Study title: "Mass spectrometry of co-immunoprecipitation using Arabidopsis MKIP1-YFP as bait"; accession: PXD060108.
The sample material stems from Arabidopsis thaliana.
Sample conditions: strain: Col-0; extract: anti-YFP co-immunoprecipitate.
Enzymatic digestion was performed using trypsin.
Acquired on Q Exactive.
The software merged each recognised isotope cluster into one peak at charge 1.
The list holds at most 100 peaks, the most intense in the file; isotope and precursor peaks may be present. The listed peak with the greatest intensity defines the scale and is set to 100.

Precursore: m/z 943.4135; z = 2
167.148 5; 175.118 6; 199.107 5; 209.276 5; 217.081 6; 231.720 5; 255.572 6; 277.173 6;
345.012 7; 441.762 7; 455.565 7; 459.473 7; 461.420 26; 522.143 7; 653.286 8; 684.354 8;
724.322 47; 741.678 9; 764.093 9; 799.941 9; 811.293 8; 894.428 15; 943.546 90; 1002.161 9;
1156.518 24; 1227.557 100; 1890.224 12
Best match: SENGDGVAFDAVAYEADR
Reliability: good, 90%
Next best: none found
Modifications: none; Chemical formula: C79H116N22O32; Matched intensity: 45%; Bonds covered: 7 of 17; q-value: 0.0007; Peptide ends: one end was not made by the enzyme; Order not shown by the fragments: S1-E2, N3-V7, F9-D10, A11-V12, Y14-D17
Explained peaks:
y1 175.12
y5 653.29
y6 724.32
y8 894.43
y10 1156.52
y11 1227.56
b2 217.08